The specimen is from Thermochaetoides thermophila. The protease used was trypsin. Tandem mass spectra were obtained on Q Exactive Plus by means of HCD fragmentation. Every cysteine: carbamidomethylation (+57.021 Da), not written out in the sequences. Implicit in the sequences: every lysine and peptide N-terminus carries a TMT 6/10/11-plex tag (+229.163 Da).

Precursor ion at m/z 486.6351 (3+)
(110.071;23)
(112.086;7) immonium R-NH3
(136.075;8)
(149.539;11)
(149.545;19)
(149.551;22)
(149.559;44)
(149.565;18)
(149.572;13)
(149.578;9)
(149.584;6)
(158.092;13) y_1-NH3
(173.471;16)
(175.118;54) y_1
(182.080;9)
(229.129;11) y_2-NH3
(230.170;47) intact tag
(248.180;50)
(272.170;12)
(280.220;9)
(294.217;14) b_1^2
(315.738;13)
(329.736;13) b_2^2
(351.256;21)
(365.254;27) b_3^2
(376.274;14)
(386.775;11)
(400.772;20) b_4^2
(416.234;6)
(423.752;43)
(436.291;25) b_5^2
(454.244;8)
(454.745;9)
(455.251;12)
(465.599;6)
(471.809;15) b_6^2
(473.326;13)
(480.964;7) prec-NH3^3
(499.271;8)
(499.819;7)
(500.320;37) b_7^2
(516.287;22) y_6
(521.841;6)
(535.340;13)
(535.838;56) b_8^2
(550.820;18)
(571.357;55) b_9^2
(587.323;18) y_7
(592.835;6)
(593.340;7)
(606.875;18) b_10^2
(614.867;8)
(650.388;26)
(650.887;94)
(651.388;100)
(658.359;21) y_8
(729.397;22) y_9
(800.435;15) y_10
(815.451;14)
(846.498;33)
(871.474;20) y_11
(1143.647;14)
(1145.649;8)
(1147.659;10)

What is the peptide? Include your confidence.
KAAAAAGAAAAR (near certain)

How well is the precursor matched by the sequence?
The computed m/z is 486.6366; the error is therefore -3.1 ppm.

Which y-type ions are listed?
y1, y6, y7, y8, y9, y10 and y11.

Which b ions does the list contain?
b1, b2, b3, b4, b5, b6, b7, b8, b9 and b10.

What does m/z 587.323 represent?
Ion: y_7. m/z: 587.323. Corresponds to the last 7 residues (AGAAAAR), charge 1+.